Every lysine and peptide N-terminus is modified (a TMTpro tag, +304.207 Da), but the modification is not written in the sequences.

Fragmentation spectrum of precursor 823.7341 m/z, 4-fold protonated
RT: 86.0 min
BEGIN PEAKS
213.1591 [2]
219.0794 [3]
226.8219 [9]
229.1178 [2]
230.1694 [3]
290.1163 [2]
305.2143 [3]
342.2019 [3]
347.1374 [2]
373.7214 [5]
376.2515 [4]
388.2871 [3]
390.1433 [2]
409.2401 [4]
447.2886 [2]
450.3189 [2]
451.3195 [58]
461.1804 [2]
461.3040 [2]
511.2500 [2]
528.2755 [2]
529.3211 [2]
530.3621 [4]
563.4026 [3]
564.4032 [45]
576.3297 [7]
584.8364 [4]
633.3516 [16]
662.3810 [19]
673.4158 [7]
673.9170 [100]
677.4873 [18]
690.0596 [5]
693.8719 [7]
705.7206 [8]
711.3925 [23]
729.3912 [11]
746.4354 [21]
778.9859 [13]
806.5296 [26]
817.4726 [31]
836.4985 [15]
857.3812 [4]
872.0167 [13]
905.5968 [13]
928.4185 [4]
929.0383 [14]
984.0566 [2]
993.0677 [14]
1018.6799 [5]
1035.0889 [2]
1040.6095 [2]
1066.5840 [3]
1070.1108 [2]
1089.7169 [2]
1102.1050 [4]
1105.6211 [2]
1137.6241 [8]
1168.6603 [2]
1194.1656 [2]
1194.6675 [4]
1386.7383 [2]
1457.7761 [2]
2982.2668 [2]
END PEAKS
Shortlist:
  AAEGIAPKPLDANQM[Oxidation]AALVELLK - high, 99%
Theoretical neutral mass: 3290.9094 Da
Error: -0.6 ppm
Bonds covered: 20 of 22
Peak annotations: y(1) at 451.3195; y(2) at 564.4032; y(3) at 677.4873; y(4) at 806.5296; y(5) at 905.5968; y(6) at 1018.6799; y(7) at 1089.7169; b(1) at 376.2515; b(2) at 447.2886; b(3) at 576.3297; b(4) at 633.3516; b(5) at 746.4354; b(6) at 817.4726; b(8) 2+ at 673.9170; b(10) 2+ at 778.9859; b(11) 2+ at 836.4985; b(12) 2+ at 872.0167; b(13) 2+ at 929.0383; b(14) 2+ at 993.0677; b(15) 2+ at 1066.5840; b(16) 2+ at 1102.1050; b(17) 2+ at 1137.6241; b(18) 2+ at 1194.1656; b(14)-H2O 2+ at 984.0566; internal-LV at 213.1591; internal-M[Oxidation]A at 219.0794; internal-LD at 229.1178; internal-M[Oxidation]AA at 290.1163; internal-LVE at 342.2019; internal-QM[Oxidation]A at 347.1374; internal-NQM[Oxidation] at 390.1433; internal-ANQM[Oxidation] at 461.1804; internal-PLDAN at 511.2500; internal-PK at 530.3621; whole tag at 305.2143; b(18) 2+ isotope at 1194.6675

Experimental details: The peptides result from digestion with trypsin. Analysis was carried out on Orbitrap Fusion Lumos.